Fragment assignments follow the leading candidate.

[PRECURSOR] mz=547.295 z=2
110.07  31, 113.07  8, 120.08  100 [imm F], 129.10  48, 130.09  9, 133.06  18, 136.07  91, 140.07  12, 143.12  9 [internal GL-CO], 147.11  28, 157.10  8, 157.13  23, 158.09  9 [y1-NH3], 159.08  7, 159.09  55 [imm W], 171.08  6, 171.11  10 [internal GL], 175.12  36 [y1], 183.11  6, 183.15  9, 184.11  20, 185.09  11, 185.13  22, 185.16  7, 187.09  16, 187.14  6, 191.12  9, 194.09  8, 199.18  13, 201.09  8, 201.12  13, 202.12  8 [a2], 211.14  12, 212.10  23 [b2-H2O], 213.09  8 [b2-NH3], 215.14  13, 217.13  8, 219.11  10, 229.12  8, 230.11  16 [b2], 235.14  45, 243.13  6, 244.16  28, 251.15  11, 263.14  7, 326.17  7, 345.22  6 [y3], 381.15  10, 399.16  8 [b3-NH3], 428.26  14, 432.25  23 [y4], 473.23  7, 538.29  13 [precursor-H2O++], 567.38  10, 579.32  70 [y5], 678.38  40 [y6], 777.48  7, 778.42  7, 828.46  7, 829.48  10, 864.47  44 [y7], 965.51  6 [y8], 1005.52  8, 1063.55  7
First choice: QTWVFSGLR
Probability: 0.99
Close rivals: -
Molecular formula: C51H76N14O13
Order not fixed by the main ion series: G7-L8

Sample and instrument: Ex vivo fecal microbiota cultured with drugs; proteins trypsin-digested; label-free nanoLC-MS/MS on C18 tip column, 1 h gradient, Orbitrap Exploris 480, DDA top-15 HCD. Experimental condition: organism: human gut metagenome; material: feces (ex vivo cultured gut microbiota). Protein digestion was performed with trypsin. Spectra were recorded on Orbitrap Exploris 480 using HCD fragmentation.